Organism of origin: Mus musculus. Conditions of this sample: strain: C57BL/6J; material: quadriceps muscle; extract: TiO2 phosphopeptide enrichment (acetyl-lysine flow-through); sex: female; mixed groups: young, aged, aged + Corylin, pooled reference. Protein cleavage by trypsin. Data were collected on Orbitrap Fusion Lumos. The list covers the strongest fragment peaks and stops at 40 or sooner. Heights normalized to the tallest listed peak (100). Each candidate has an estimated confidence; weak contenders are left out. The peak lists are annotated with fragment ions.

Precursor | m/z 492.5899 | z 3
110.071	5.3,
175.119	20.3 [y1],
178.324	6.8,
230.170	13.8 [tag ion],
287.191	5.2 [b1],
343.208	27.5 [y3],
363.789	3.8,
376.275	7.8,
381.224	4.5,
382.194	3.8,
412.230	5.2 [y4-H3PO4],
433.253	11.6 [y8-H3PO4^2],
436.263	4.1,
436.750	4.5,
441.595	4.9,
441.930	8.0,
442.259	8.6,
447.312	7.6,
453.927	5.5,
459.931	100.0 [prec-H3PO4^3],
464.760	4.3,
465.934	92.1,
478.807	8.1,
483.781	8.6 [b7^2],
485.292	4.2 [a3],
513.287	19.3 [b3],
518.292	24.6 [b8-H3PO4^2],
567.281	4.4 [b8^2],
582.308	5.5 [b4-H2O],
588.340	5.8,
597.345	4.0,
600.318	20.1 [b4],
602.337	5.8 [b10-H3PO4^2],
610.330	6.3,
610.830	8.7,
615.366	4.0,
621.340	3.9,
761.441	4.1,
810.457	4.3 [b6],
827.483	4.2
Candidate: (tmt)-GPESPLRS(ph)PAR
ID confidence: high
Could also be: n/a
Mods: a TMT 6/10/11-plex tag on the N-terminus and phosphorylation on S8
Formula: C57[13C]4H104N18[15N]O21P
Intensity explained: 56%
Bonds covered: 7 of 10
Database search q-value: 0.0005
Order taken from the database: P2-E3, P5-L6, P9-A10